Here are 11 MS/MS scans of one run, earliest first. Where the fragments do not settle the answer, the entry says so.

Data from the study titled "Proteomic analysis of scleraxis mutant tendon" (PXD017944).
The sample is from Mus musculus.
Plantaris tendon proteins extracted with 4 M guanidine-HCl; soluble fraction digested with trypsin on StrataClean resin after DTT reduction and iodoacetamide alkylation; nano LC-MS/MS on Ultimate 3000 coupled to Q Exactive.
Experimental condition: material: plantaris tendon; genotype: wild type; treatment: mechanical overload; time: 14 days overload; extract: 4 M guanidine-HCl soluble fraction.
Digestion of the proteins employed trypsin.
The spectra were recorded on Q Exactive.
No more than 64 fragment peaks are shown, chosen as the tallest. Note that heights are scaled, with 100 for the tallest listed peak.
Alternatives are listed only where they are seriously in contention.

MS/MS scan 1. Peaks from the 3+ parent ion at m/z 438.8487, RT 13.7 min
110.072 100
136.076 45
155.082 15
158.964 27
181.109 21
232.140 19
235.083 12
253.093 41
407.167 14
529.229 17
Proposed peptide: HDPGYTDC(cam)HGR
Confidence: fairly high, 90%
Source protein: Fibronectin type III domain-containing protein 1 (Fndc1, A0A6I8MWX0)
Taxon: Mus musculus
Marked peaks: 110.072: imm. H; 136.076: imm. Y; 155.082: PG internal; 232.140: y2; 235.083: b2-H2O; 253.093: b2; 407.167: b4; 529.229: y4

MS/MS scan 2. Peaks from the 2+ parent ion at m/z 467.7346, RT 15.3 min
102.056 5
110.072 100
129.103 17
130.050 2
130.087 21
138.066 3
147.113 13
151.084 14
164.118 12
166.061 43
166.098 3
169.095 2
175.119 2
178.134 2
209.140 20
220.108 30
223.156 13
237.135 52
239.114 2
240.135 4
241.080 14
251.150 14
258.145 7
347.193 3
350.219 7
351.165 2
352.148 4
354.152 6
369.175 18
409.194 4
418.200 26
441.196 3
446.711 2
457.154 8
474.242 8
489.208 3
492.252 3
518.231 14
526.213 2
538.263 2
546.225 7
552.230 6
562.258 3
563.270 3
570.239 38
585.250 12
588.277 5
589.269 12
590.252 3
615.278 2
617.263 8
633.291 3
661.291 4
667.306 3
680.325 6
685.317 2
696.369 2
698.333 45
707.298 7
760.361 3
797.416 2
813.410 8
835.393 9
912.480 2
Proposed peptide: not identified

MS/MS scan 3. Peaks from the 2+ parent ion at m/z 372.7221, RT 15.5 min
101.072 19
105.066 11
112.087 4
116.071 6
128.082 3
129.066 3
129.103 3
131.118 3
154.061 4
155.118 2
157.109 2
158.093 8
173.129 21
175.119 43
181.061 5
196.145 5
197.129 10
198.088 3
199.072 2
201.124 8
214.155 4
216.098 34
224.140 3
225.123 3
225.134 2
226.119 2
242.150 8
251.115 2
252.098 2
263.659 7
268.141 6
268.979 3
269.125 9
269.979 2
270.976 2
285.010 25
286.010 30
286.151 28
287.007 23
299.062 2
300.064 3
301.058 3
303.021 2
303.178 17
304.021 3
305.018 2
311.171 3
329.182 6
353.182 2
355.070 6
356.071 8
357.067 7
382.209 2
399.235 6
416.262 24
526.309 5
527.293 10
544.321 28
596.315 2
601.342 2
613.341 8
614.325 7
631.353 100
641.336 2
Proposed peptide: IGSAIQR
Confidence: medium, 65%
Other candidates: GASLLQR - very low, 5%; none of these - very low, 30%
Different peptides fit this precursor.
Marked peaks (best match): 101.072: imm. Q; 112.087: imm. R-NH3; 157.109: y1-H2O; 158.093: y1-NH3; 175.119: y1; 198.088: GSA-H2O internal; 216.098: GSA internal; 286.151: y2-NH3; 303.178: y2; 311.171: b4-H2O; 329.182: b4; 399.235: y3-NH3; 416.262: y3; 613.341: y6-H2O; 614.325: y6-NH3; 631.353: y6

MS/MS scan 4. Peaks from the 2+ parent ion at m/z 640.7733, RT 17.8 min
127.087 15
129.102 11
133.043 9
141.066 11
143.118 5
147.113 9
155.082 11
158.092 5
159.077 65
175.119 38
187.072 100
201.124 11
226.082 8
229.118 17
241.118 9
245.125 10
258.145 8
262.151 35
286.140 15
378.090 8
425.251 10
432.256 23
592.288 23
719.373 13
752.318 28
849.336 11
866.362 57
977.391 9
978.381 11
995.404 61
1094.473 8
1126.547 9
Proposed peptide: DAVENC(cam)C(cam)GISR
Confidence: high, 99%
Source protein: Cartilage intermediate layer protein 1 (Cilp, Q66K08)
Taxon: Mus musculus
Marked peaks: 133.043: imm. C(cam); 158.092: y1-NH3; 159.077: a2; 175.119: y1; 187.072: b2; 201.124: IS internal; 229.118: VE internal; 245.125: y2-NH3; 258.145: a3; 262.151: y2; 286.140: b3; 378.090: C(cam)C(cam)G internal; 432.256: y4; 592.288: y5; 752.318: y6; 849.336: y7-NH3; 866.362: y7; 977.391: y8-H2O; 978.381: y8-NH3; 995.404: y8; 1094.473: y9

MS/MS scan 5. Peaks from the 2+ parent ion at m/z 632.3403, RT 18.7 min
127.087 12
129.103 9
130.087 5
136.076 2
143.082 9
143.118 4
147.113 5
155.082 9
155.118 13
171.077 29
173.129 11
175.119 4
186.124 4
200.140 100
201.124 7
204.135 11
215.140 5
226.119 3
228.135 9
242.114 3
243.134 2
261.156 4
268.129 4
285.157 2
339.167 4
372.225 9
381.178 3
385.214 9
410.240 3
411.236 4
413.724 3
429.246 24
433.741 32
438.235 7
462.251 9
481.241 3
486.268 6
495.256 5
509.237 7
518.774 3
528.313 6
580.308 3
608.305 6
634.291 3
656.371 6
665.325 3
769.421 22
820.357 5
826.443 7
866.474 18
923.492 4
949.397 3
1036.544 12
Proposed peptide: not identified

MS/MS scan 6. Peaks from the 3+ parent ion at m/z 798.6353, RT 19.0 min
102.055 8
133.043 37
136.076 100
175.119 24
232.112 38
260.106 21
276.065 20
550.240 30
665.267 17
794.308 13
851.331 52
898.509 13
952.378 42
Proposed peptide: C(cam)VNGQC(cam)VC(cam)DEGYTGEDC(cam)SQR
Confidence: fairly high, 90%
Source protein: Tenascin (Tnc, Q80YX1)
Taxon: Mus musculus
Marked peaks: 102.055: imm. E; 133.043: a1; 136.076: imm. Y; 175.119: y1; 232.112: a2; 260.106: b2; 276.065: C(cam)D internal; 550.240: y4; 665.267: y5; 794.308: y6; 851.331: y7; 952.378: y8

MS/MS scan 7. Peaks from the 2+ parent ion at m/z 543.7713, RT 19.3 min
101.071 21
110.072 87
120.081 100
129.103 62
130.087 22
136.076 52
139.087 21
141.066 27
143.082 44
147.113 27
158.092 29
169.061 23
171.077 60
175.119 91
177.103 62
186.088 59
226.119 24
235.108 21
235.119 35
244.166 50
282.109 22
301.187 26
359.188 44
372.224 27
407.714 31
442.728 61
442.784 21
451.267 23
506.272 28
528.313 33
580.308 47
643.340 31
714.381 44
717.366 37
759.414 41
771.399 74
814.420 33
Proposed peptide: unassigned

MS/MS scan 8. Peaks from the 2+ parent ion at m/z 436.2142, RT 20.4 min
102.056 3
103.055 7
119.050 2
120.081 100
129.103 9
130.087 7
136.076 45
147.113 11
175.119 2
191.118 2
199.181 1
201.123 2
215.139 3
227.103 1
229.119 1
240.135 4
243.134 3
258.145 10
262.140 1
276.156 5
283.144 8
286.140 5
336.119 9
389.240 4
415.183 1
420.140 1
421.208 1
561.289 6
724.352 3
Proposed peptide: FYGDLEK
Confidence: fairly high, 90%
Source protein: Calreticulin (Calr, P14211)
Taxon: Mus musculus
Marked peaks: 102.056: imm. E; 120.081: imm. F; 129.103: y1-H2O; 130.087: y1-NH3; 136.076: imm. Y; 147.113: y1; 201.123: DL-CO internal; 215.139: LE-CO internal; 229.119: DL internal; 243.134: LE internal; 258.145: y2-H2O; 276.156: y2; 283.144: a2; 286.140: GDL internal; 336.119: YGD internal; 389.240: y3; 415.183: GDLE internal; 561.289: y5; 724.352: y6

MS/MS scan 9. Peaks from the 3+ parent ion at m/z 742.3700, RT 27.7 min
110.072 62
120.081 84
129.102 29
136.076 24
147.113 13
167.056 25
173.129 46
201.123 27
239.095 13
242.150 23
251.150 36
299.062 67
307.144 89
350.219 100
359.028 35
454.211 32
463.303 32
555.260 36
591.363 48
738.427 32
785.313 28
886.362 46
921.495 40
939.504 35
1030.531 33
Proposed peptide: VIHLQFNSISSLTDDTFC(cam)K
Confidence: high, 99%
Source protein: Mimecan (Ogn, Q62000)
Taxon: Mus musculus
Marked peaks: 110.072: imm. H; 120.081: imm. F; 129.102: y1-H2O; 147.113: y1; 173.129: SI-CO internal; 201.123: SI internal; 242.150: LQ internal; 251.150: IH internal; 307.144: y2; 350.219: b3; 454.211: y3; 463.303: b4; 555.260: y4; 591.363: b5; 738.427: b6; 785.313: y6; 886.362: y7; 921.495: b8-H2O; 939.504: b8

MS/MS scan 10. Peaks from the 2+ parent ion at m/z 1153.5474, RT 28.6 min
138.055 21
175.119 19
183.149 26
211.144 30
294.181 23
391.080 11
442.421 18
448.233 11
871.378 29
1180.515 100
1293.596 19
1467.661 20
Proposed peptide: LDGNPLTQSSLPPDMYEC(cam)LR
Confidence: fairly high, 90%
Source protein: Lumican (Lum, P51885)
Taxon: Mus musculus
Marked peaks: 175.119: y1; 183.149: PL-CO internal; 211.144: PL internal; 448.233: y3; 871.378: y6; 1180.515: y9; 1293.596: y10; 1467.661: y12

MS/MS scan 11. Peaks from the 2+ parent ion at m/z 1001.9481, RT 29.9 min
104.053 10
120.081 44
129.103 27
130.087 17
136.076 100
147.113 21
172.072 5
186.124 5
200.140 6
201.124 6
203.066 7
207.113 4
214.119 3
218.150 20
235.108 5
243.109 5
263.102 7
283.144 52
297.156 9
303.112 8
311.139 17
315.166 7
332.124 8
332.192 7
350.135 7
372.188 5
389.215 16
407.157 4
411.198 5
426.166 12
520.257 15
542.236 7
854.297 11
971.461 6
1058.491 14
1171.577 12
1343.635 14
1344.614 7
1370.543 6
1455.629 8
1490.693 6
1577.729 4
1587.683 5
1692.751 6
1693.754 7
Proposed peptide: no peptide assigned